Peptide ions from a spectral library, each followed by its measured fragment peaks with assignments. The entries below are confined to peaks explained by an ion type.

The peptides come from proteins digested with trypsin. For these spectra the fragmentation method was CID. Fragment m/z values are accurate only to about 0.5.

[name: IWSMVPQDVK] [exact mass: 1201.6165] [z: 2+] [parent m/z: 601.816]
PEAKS
246.05[104] y2+
272.08[112] a2+
300.16[539] b2+
387.03[132] b3+
500.08[75] b4-H2O+
586.12[868] y5+
587.06[382] y5+ isotope
592.52[865] precursor-H2O++
617.14[298] b5+
618.10[95] b5+ isotope
685.04[138] y6+
686.09[78] y6+ isotope
816.10[100] y7+
903.19[999] y8+
904.16[607] y8+ isotope
Confidence: firm, 99%

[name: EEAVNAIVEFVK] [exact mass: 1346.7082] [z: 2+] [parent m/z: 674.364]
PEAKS
410.97[438] b4-H2O+
522.08[602] y4+
545.43[266] y10++
596.01[999] b6-H2O+
597.08[445] b6-H2O+ isotope
621.18[913] y5+
622.18[487] y5+ isotope
665.25[921] precursor-H2O++
709.09[501] b7-H2O+
734.16[648] y6+
735.20[352] y6+ isotope
805.19[535] y7+
806.21[273] y7+ isotope
808.22[345] b8-H2O+
919.23[946] y8+
Confidence: firm, 99%

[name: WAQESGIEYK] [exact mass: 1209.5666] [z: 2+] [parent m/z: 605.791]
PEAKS
230.02[122] a2+
258.03[223] b2+
310.11[388] y2+
386.07[127] b3+
421.07[111] y3-H2O+
439.06[337] y3+
440.08[110] y3+ isotope
477.12[315] y8++
515.02[217] b4+
596.90[999] precursor-H2O++
696.10[332] y6+
772.05[115] b7+
825.12[404] y7+
884.17[153] b8-NH3+
936.18[166] y8-NH3+
953.16[615] y8+
954.14[397] y8+ isotope
Confidence: firm, 98%